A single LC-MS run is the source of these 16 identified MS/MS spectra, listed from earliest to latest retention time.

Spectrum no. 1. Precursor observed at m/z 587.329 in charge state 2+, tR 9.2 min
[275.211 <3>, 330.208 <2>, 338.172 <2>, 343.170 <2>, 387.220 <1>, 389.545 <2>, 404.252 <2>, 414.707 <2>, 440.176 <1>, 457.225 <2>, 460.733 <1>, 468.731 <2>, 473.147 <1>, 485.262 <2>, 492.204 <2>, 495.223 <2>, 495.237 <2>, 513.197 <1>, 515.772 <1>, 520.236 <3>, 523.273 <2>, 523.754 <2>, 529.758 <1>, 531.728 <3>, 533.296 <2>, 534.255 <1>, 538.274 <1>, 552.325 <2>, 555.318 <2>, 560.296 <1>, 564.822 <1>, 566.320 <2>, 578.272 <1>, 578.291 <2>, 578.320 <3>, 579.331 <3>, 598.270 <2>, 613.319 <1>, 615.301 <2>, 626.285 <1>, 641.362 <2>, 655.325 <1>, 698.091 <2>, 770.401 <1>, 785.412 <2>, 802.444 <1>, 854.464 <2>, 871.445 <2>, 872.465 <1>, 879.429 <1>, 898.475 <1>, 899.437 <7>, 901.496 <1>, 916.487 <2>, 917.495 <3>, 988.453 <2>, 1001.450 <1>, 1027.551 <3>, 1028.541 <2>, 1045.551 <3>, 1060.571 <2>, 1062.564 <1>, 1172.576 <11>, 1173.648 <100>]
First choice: IERLEEEKK (90%)
Explained intensity: 55%; Taxon: Brucella abortus; Order not shown by the fragments: E2-E5
Assignments: [(275.211, "y2"), (387.220, "y3-NH3"), (404.252, "y3"), (533.296, "y4"), (578.320, "parent-H2O++"), (641.362, "b5"), (770.401, "b6"), (899.437, "b7"), (1027.551, "b8"), (1060.571, "y8"), (1173.648, "parent")]

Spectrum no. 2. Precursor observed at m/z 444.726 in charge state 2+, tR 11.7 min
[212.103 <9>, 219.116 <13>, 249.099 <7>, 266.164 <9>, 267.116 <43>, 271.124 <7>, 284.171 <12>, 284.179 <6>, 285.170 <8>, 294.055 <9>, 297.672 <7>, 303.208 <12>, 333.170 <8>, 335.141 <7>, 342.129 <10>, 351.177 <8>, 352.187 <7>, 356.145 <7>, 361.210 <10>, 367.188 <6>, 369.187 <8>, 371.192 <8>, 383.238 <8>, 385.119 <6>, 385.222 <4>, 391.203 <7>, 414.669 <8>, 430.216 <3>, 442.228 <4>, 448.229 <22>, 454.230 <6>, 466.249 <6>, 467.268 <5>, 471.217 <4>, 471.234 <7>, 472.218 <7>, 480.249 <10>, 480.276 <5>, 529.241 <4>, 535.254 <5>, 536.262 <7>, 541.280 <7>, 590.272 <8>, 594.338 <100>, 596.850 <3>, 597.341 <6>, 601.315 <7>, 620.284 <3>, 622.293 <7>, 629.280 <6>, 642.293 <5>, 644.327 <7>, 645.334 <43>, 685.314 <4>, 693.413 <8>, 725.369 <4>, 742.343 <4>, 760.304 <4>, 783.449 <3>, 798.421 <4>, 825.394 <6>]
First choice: YMPNVHK (95%)
Explained intensity: 37%; Taxon: Brucella abortus; Order not shown by the fragments: P3-N4
Assignments: [(267.116, "a2"), (284.171, "y2"), (297.672, "y5++"), (351.177, "int. NVH"), (383.238, "y3"), (448.229, "int. PNVH"), (480.249, "y4-NH3"), (594.338, "y5"), (725.369, "y6"), (742.343, "b6")]

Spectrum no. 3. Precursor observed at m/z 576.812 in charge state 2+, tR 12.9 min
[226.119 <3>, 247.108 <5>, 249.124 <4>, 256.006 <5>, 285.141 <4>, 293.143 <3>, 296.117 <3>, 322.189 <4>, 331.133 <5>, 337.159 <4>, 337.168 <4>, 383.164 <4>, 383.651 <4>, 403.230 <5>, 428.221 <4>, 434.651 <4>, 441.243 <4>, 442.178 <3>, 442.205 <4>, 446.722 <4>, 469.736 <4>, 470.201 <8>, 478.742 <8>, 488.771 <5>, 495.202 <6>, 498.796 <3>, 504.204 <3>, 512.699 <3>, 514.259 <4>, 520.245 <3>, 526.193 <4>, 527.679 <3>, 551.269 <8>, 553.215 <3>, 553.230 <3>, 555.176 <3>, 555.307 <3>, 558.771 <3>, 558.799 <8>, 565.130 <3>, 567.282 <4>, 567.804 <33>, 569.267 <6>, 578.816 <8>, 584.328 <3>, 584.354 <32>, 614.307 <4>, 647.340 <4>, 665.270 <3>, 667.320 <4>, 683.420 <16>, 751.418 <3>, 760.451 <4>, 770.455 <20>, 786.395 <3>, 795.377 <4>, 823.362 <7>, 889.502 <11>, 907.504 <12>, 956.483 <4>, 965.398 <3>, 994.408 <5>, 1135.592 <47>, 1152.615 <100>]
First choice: TGSHSVPGAIAR (90%)
Explained intensity: 51%; Taxon: Brucella abortus; Order not shown by the fragments: T1-S3, P7-R12
Assignments: [(226.119, "int. PGA"), (285.141, "b6++"), (383.164, "b4"), (442.205, "a5"), (470.201, "b5"), (488.771, "y10-H2O++"), (567.804, "parent-H2O++"), (569.267, "b6"), (584.354, "y6"), (683.420, "y7"), (770.455, "y8"), (889.502, "y9-H2O"), (907.504, "y9"), (1152.615, "parent")]

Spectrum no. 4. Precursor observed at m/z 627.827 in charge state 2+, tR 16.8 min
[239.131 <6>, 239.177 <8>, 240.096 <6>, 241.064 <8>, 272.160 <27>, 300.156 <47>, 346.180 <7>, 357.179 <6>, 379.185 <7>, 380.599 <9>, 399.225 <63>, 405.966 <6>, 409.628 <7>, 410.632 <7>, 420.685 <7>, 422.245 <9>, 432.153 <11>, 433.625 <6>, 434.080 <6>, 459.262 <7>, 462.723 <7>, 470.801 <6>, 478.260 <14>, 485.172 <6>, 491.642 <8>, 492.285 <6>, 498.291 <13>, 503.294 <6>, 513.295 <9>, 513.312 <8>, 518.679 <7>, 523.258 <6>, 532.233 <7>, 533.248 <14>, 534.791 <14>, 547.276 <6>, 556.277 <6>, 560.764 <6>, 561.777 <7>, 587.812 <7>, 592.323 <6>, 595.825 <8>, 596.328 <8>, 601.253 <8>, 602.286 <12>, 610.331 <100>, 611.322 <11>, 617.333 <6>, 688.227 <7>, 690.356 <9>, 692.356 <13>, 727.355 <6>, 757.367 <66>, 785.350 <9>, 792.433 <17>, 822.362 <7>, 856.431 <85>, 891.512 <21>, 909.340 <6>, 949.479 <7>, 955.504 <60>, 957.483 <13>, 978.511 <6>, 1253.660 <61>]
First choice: DAIVVM(ox)PGTHAK (90%)
Explained intensity: 55%; Taxon: Brucella abortus; Order not shown by the fragments: D1-A2, P7-K12
Assignments: [(272.160, "a3"), (300.156, "b3"), (346.180, "int. VVM(ox)"), (379.185, "y7++"), (399.225, "b4"), (459.262, "int. IVVM(ox)"), (478.260, "y9++"), (498.291, "b5"), (534.791, "y10++"), (592.323, "y6-H2O"), (610.331, "y6"), (757.367, "y7"), (792.433, "y8-CH4SO"), (856.431, "y8"), (955.504, "y9")]

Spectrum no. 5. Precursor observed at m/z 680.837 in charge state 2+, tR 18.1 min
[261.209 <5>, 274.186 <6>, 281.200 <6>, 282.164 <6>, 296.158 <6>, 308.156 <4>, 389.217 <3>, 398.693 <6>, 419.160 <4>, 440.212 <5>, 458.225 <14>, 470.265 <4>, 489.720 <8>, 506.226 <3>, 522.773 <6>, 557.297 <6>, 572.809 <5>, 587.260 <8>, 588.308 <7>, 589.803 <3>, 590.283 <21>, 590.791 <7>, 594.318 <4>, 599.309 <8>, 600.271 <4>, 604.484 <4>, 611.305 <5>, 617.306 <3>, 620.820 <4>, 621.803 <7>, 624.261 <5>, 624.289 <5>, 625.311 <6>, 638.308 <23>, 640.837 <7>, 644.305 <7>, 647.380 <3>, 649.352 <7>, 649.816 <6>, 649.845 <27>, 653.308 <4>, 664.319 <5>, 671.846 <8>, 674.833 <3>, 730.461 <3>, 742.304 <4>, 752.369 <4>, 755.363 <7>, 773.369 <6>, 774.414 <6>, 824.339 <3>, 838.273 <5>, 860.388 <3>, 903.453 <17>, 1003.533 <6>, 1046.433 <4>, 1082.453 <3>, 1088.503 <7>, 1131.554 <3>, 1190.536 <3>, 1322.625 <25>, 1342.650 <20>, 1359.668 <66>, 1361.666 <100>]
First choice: DDKVETGNIDVR (90%)
Explained intensity: 14%; Taxon: Brucella abortus; Order not shown by the fragments: D1-V4, T6-I9, V11-R12
Assignments: [(274.186, "y2"), (389.217, "y3"), (440.212, "b4-H2O"), (458.225, "b4"), (557.297, "y10-NH3++"), (587.260, "b5"), (599.309, "y5-NH3"), (671.846, "parent-H2O++"), (774.414, "y7"), (903.453, "y8")]

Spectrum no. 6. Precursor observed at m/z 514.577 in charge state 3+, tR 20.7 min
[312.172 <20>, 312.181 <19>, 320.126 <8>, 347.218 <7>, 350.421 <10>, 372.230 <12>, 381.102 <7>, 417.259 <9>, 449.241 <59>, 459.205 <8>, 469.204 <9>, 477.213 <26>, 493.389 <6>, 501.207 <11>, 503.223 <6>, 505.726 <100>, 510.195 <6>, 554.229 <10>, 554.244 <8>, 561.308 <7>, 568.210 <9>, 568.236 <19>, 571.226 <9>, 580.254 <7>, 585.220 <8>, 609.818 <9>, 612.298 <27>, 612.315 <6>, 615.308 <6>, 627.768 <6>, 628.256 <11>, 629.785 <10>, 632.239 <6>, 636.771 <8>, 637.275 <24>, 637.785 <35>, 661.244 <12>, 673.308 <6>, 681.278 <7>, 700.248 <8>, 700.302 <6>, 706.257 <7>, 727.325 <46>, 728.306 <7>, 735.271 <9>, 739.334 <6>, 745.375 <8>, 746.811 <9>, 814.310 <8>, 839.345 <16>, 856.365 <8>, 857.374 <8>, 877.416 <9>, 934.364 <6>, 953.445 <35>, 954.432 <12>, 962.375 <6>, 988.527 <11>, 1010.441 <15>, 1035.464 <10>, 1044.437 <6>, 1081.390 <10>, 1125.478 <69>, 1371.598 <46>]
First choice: AVVFDGPEDYHHR (99%)
Explained intensity: 51%; Taxon: Brucella abortus; Order not shown by the fragments: A1-V2, H12-R13
Assignments: [(312.181, "y2"), (320.126, "int. FDG"), (449.241, "y3"), (477.213, "y7++"), (505.726, "y8++"), (554.229, "y9-H2O++"), (612.298, "y4"), (627.768, "y10-H2O++"), (628.256, "y10-NH3++"), (636.771, "y10++"), (727.325, "y5"), (839.345, "y6-NH3"), (856.365, "y6"), (857.374, "y6 isotope"), (1010.441, "y8"), (1125.478, "y9"), (1371.598, "y11")]

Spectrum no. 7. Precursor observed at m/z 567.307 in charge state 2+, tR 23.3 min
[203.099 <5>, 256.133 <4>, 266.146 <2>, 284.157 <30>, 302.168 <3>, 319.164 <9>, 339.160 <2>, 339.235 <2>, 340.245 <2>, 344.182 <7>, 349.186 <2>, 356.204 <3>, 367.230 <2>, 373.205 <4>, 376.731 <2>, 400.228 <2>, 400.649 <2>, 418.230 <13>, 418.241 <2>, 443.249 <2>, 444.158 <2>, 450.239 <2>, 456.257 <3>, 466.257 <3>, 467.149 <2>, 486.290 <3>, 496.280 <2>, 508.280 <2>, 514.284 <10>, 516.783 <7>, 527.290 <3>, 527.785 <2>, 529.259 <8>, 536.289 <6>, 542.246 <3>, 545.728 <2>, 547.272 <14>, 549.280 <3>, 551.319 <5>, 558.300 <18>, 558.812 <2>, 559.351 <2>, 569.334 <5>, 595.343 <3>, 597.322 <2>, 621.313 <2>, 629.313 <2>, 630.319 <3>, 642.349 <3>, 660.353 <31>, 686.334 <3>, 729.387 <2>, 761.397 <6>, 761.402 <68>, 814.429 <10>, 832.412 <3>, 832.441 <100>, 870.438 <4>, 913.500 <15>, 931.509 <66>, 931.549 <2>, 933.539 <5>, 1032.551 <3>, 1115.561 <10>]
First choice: TTVATIEVDGK (99%)
Explained intensity: 77%; Taxon: Brucella abortus; Order not shown by the fragments: D9-K11
Assignments: [(203.099, "b2"), (284.157, "b3-H2O"), (302.168, "b3"), (319.164, "y3"), (344.182, "int. TIE"), (373.205, "b4"), (418.230, "y4"), (443.249, "int. TIEV"), (466.257, "y9++"), (516.783, "y10++"), (529.259, "y5-H2O"), (547.272, "y5"), (558.300, "parent-H2O++"), (569.334, "b6-H2O"), (642.349, "y6-H2O"), (660.353, "y6"), (761.402, "y7"), (814.429, "y8-H2O"), (832.441, "y8"), (913.500, "y9-H2O"), (931.509, "y9"), (1032.551, "y10")]

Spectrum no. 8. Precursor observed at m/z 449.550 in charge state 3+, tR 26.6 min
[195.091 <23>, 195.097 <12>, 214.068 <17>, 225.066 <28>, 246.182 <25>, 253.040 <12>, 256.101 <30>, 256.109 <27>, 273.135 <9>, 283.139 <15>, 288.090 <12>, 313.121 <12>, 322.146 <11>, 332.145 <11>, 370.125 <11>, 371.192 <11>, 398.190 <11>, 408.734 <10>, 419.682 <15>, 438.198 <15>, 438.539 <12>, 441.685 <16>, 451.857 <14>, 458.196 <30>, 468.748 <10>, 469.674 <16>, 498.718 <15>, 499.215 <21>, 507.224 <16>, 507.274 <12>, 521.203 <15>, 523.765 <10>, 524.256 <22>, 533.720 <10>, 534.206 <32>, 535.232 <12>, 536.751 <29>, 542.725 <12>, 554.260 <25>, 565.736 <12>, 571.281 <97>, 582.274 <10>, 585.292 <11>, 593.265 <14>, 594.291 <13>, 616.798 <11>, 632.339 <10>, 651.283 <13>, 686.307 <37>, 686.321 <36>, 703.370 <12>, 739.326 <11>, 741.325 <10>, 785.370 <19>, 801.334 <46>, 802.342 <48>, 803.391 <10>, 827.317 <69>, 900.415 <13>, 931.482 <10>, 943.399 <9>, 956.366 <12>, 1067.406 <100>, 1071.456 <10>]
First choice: NWDDLARDDVK (90%)
Explained intensity: 8%; Taxon: Brucella abortus; Order not shown by the fragments: R7-D9, V10-K11
Assignments: [(246.182, "y2"), (273.135, "a2"), (408.734, "y7++"), (523.765, "y9++"), (542.725, "b9-NH3++"), (616.798, "y10++"), (632.339, "y5"), (703.370, "y6"), (931.482, "y8")]

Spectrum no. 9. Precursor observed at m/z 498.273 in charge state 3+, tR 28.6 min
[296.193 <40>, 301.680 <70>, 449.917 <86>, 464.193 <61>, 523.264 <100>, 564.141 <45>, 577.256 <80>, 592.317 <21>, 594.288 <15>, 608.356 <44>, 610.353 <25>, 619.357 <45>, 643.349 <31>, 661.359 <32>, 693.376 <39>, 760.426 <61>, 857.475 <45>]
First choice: AHGISGIPVVENATK (90%)
Explained intensity: 32%; Taxon: Brucella abortus; Order not shown by the fragments: A1-G6, V10-K15
Assignments: [(523.264, "b6"), (643.349, "y6-H2O"), (661.359, "y6"), (760.426, "y7"), (857.475, "y8")]

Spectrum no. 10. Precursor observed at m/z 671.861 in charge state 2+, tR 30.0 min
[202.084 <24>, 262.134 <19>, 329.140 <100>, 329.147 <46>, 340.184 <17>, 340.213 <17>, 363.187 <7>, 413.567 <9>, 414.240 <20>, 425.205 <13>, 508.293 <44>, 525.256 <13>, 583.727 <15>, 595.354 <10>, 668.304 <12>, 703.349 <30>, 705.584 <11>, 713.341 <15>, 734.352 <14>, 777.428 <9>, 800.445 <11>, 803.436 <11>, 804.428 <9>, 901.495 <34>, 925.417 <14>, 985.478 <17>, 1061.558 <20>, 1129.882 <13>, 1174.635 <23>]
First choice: VNDIVVHYDLR (90%)
Explained intensity: 22%; Taxon: Brucella abortus; Order not shown by the fragments: V1-D3, Y8-R11
Assignments: [(329.147, "b3"), (425.205, "b4-NH3"), (703.349, "y5"), (777.428, "b7"), (901.495, "y7")]

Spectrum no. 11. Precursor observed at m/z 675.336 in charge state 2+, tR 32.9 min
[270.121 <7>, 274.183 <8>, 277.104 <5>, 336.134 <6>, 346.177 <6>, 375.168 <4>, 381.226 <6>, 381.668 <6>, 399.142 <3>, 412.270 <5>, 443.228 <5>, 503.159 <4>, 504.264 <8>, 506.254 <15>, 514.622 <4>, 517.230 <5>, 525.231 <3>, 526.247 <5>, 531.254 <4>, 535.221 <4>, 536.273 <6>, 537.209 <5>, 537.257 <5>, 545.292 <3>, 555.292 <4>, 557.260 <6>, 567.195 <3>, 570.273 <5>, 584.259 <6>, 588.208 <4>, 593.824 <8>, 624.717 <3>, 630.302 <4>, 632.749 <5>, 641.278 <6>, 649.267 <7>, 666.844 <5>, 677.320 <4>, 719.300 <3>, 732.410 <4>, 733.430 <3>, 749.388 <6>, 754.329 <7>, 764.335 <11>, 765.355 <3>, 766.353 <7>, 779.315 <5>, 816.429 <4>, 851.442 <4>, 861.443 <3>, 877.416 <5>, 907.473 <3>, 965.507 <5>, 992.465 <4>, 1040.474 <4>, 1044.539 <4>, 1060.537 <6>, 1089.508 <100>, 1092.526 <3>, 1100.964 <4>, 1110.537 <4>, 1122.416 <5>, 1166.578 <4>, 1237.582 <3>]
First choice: LFPDIAEDNTSK (90%)
Explained intensity: 31%; Taxon: Brucella abortus; Order not shown by the fragments: L1-F2, A6-K12
Assignments: [(526.247, "int. PDIAE"), (641.278, "int. PDIAED"), (764.335, "y7"), (877.416, "y8"), (992.465, "y9"), (1089.508, "y10")]

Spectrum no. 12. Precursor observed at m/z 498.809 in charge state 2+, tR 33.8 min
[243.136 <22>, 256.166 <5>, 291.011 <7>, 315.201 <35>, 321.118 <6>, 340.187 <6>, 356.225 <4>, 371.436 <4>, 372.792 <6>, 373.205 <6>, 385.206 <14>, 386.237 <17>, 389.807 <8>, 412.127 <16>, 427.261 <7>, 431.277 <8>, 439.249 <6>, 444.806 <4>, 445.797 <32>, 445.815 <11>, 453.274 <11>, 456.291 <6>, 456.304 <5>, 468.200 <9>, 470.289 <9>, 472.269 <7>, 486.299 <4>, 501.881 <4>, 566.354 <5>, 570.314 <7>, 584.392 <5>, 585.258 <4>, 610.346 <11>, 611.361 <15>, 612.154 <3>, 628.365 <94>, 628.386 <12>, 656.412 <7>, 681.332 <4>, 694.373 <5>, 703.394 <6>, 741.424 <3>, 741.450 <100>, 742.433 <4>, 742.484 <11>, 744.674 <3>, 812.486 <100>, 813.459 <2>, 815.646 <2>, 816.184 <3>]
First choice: ALAIELAPAK (99%)
Explained intensity: 56%; Taxon: Brucella abortus; Order not shown by the fragments: A1-L2, E5-L6, P8-K10
Assignments: [(243.136, "int. IE"), (256.166, "b3"), (315.201, "y3"), (386.237, "y4"), (610.346, "y6-H2O"), (628.365, "y6"), (741.450, "y7"), (812.486, "y8")]

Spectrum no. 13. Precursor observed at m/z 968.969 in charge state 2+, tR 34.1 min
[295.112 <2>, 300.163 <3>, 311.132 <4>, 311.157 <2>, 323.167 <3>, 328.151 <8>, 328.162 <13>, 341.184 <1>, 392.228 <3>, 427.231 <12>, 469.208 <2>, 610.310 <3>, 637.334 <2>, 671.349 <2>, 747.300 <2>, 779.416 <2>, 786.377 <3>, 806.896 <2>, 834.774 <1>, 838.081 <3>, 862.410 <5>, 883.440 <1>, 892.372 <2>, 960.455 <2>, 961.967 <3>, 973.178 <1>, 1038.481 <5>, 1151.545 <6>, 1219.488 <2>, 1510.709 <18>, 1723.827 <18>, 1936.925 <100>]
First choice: NVNVPFDIC(cam)NQEMTKK (90%)
Explained intensity: 80%; Taxon: Brucella abortus; Order not shown by the fragments: N1-V2, P5-F6, C9-K16
Assignments: [(300.163, "a3"), (311.132, "b3-NH3"), (328.162, "b3"), (427.231, "b4"), (671.349, "b6"), (786.377, "b7"), (862.410, "y14++"), (960.455, "parent-NH3++"), (1038.481, "y8"), (1151.545, "y9"), (1510.709, "y12"), (1723.827, "y14"), (1936.925, "parent")]

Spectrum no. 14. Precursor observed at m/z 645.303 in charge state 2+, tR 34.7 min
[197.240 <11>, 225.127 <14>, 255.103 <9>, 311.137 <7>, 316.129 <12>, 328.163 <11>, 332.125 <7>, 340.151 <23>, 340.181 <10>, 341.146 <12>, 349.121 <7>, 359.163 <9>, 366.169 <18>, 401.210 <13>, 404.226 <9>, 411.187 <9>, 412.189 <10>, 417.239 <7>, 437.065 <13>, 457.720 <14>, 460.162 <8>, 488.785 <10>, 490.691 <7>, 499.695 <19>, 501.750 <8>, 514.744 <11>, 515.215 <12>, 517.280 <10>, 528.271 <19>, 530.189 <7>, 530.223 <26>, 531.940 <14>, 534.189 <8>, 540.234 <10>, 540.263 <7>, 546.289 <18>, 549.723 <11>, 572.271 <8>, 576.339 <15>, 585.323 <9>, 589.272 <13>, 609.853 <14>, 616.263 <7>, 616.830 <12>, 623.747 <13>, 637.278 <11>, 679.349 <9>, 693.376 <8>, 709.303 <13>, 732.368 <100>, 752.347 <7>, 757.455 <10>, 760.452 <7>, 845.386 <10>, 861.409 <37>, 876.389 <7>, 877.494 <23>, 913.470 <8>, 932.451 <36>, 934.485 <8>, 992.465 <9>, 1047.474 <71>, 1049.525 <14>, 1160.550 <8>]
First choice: EIDAEWEEIR (99%)
Explained intensity: 39%; Taxon: Brucella abortus; Order not shown by the fragments: E7-R10
Assignments: [(225.127, "b2-H2O"), (316.129, "int. EW"), (340.151, "b3-H2O"), (411.187, "b4-H2O"), (457.720, "y7-H2O++"), (540.234, "b5-H2O"), (546.289, "y4"), (572.271, "y9-NH3++"), (732.368, "y5"), (861.409, "y6"), (932.451, "y7"), (1047.474, "y8"), (1160.550, "y9")]

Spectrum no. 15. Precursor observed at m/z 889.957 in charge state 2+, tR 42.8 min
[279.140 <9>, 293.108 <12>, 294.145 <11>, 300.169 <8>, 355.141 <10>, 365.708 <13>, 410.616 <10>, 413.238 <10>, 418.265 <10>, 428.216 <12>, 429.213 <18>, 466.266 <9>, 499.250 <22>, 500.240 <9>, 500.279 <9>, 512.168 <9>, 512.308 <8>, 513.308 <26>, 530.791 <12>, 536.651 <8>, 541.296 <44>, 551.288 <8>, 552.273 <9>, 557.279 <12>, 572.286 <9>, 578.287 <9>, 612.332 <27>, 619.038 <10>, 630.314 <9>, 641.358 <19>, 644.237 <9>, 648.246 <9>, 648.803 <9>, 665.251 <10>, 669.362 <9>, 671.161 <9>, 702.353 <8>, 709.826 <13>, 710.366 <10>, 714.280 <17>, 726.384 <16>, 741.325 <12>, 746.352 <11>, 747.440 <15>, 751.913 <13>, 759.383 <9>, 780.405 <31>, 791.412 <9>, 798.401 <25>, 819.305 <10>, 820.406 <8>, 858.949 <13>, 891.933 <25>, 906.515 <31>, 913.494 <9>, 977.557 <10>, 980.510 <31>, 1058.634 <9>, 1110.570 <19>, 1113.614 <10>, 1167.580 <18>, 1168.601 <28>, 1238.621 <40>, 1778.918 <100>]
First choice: AAGVEIAGESLFDTVTAK (90%)
Explained intensity: 36%; Taxon: Brucella abortus; Order not shown by the fragments: A1-E5, S10-T14, V15-K18
Assignments: [(413.238, "int. VEIA"), (418.265, "y4"), (428.216, "b5"), (541.296, "b6"), (612.332, "b7"), (641.358, "a8"), (669.362, "b8"), (798.401, "b9"), (980.510, "b11-H2O"), (1110.570, "y10"), (1167.580, "y11"), (1238.621, "y12"), (1778.918, "parent")]

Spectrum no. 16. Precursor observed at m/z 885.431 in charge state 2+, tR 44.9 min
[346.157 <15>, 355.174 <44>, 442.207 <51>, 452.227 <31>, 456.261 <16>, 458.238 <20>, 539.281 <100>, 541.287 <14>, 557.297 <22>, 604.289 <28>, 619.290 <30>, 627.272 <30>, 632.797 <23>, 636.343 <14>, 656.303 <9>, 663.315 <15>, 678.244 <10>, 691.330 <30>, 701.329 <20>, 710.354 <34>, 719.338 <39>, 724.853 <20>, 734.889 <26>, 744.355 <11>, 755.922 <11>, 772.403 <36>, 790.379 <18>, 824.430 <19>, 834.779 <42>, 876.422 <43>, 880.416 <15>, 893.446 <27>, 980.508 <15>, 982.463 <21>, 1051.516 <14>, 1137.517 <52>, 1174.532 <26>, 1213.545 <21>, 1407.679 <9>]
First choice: LAPQEPWASAENIGTW (90%)
Explained intensity: 41%; Taxon: Brucella abortus; Order not shown by the fragments: L1-E5, W7-A8, E11-I13, G14-W16
Assignments: [(355.174, "int. PWA"), (442.207, "int. PWAS"), (458.238, "y4-H2O"), (539.281, "b5"), (636.343, "b6"), (701.329, "y6-H2O"), (719.338, "y6"), (790.379, "y7"), (876.422, "parent-H2O++"), (893.446, "b8"), (1051.516, "b10"), (1213.545, "y11-H2O"), (1407.679, "b13")]

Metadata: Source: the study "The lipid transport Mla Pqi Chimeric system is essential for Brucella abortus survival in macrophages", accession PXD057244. The sample was taken from Brucella abortus. Conditions of this sample: material: cell lysate; extract: Strep-tag affinity pull-down of MpcA (MagStrep XT beads). Proteins were proteolysed with trypsin. The measurements were made on timsTOF Pro.